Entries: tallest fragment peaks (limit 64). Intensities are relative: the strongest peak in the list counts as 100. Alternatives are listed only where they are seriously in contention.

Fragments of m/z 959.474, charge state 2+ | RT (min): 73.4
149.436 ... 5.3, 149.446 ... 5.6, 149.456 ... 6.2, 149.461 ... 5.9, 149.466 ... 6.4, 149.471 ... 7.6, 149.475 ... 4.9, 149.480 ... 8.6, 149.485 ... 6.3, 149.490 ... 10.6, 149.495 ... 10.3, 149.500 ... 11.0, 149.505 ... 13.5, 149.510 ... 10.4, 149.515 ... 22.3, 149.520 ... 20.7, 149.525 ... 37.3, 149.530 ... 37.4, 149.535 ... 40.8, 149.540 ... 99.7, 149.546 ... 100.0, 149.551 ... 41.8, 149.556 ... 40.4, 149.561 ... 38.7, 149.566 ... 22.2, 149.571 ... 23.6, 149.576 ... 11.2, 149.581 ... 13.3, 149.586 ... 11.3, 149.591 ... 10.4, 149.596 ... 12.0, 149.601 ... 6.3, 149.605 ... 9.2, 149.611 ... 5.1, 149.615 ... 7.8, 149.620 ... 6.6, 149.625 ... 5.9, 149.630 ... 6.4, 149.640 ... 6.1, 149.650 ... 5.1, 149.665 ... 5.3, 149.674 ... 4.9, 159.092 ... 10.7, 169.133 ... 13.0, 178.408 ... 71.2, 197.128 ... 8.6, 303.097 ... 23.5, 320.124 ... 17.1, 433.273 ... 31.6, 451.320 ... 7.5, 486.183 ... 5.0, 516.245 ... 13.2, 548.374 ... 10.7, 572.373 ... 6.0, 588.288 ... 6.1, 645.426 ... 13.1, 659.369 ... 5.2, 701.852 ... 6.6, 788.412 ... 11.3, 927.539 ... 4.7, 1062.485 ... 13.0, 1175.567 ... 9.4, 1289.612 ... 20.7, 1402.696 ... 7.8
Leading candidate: [+304.2071]-QPEEC[+57.0215]NLNLPVWD
ID confidence: probable, 90%
Elemental formula: C78[13C]7H129N19[15N]2O27S; Theoretical neutral mass: 1916.9263 Da; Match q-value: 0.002; From protein: Poly(A) polymerase alpha (PAPOLA, P51003); Cleavage: one end was not made by the enzyme; Order not shown by the fragments: P2-E3, C5-N6, P10-V11, W12-D13
Interpreted peaks:
mz,ion
320.124,y2 +WD
516.245,y4 +PV
433.273,b1 +[+304.2071]-Q
659.369,b3 +PE
788.412,b4 +E
1062.485,b6 +C[+57.0215]N
1175.567,b7 +L
1289.612,b8 +N
1402.696,b9 +L
159.092,immonium W

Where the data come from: Biological source: Homo sapiens. Sample conditions: strain: HCT116; material: cell lysate; extract: soluble fraction after 48-58 °C heat gradient; multiplexed treatments: water control, O-acetyl-ADP-ribose, ADP-ribose, nicotinamide, NAD, AMP (1 mM each). Digestion protease: trypsin. For these measurements the instrument was Orbitrap Fusion Lumos and fragmentation was done by HCD.